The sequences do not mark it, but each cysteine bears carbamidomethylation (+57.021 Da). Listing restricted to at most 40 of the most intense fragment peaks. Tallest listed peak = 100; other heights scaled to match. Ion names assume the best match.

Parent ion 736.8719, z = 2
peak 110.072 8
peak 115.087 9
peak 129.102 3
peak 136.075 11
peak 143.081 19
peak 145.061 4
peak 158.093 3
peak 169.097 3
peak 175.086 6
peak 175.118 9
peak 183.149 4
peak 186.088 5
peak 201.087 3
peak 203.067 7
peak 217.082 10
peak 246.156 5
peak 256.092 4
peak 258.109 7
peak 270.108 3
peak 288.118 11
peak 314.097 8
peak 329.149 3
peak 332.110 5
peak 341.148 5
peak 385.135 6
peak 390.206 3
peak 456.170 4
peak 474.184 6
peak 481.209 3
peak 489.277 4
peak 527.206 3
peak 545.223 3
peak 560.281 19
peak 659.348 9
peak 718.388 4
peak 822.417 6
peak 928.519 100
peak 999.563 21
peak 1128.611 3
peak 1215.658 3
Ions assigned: 175.118 y1; 390.206 y3; 489.277 y4; 718.388 y6; 928.519 y8; 999.563 y9; 1128.611 y10; 143.081 b2; 258.109 b3; 474.184 b5; 545.223 b6; 158.093 y1-NH3; 456.170 b5-H2O; 527.206 b6-H2O; 115.087 a2; 169.097 internal-AP; 201.087 internal-EA; 203.067 internal-DS; 217.082 internal-SE; 270.108 internal-SEA-H2O; 288.118 internal-SEA; 314.097 internal-DSE-H2O; 332.110 internal-DSE
Top candidate: AADSEAPLTQVNTR
Confidence in the match: 99%
Competing matches: none close
Elemental formula: C60H101N19O24 | Theoretical neutral mass: 1471.7267 Da | Bonds covered: 9 of 13 | Precursor neutral mass: 1471.729 Da | Order taken from the database: P7-L8, T9-Q10, N12-T13

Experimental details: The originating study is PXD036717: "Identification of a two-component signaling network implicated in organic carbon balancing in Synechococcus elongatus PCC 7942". The origin of the sample is Synechococcus elongatus PCC 7942 = FACHB-805. Conditions of this sample: strain: PCC 7942; material: cells; genotype: sucrose export strain (CscB-SPS); extract: streptavidin-enriched biotinylated proteins; comparison: RpaA-APEX2 bait versus parent strain without fusion. Digestion enzyme: trypsin. Instrument: Q Exactive. Fragments with a clear isotope pattern were recalculated as singly charged ions.